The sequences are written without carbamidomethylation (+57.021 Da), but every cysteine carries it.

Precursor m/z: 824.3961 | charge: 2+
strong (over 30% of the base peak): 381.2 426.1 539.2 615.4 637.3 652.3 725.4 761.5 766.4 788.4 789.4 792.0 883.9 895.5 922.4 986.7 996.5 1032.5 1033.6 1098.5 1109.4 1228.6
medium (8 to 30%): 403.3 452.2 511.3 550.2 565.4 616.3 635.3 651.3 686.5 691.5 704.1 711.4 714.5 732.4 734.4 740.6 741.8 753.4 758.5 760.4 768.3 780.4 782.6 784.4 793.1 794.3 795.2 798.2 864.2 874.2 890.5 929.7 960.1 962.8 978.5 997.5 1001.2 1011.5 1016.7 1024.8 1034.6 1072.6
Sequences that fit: {"[-17.0265]-QGQEIITEESFDLR": "99%"}
Formula: C71H110N18O27 | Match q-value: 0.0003 | Precursor neutral mass: 1646.778 Da | Residues whose order the peaks leave open: Q1-G2, Q3-E4, D12-R14
Fragment matches: 403.3 -> y3 | 550.2 -> y4 | 637.3 -> y5 | 766.4 -> y6 | 895.5 -> y7 | 996.5 -> y8 | 1109.4 -> y9 | 740.6 -> y12(2+) | 426.1 -> b4 | 539.2 -> b5 | 652.3 -> b6 | 753.4 -> b7 | 1011.5 -> b9 | 1098.5 -> b10 | 978.5 -> y8-18 | 635.3 -> b6-17 | 511.3 -> a5 | 997.5 -> y8 iso1

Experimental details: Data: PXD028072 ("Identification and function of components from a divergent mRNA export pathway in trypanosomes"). Sample from Trypanosoma cruzi Dm28c. Sample conditions: strain: Dm28c; genotype: wild type. Protein digestion was performed with trypsin. Spectrometer: LTQ Orbitrap XL ETD. Fragment m/z values are accurate only to about 0.5.